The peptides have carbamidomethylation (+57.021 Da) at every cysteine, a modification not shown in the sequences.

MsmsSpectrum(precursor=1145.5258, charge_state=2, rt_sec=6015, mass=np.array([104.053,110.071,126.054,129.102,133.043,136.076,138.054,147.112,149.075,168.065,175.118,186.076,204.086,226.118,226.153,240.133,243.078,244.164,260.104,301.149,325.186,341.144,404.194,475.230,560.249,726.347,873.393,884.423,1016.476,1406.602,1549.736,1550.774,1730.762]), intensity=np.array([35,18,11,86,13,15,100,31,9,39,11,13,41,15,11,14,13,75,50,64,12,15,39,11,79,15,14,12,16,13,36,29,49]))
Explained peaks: 147.112 y1 +K, 244.164 y2 +P, 404.194 y3 +C, 475.230 y4 +A, 260.104 b2 +MQ, 560.249 b5 +KGD, 884.423 b8 +PQV, 129.102 y1-H2O, 226.153 y2-H2O, 243.078 b2-NH3, 301.149 internal KGD, 325.186 internal PQV, 341.144 internal DPQ, 104.053 imm. M, 133.043 imm. C(cam), 136.076 imm. Y
Assignment: MQKGDPQVYEELFSYACPK
Match probability: 0.90
Close rivals: nothing close
Mods: only the fixed ones | Error: -3.3 ppm | Bonds covered: 7 of 18 | Protein match: Eukaryotic translation initiation factor 3 subunit L (Eif3l, Q8QZY1) | Position in protein: 401-419 | Species: Mus musculus | Order not shown by the fragments: M1-Q2, K3-D5, P6-V8, Y9-Y15

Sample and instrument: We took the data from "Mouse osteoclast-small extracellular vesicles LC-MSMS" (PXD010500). Sample source (organism): Mus musculus. The sample: strain: RAW264.7; material: small extracellular vesicles from maturing osteoclasts; treatment: RANKL 100 ng/mL and M-CSF 10 ng/mL; medium: alpha-MEM with 10% FBS; extract: 100,000 g pellet, tryptic digest. Digestion: trypsin. The mass spectrometer used for acquisition was Q Exactive.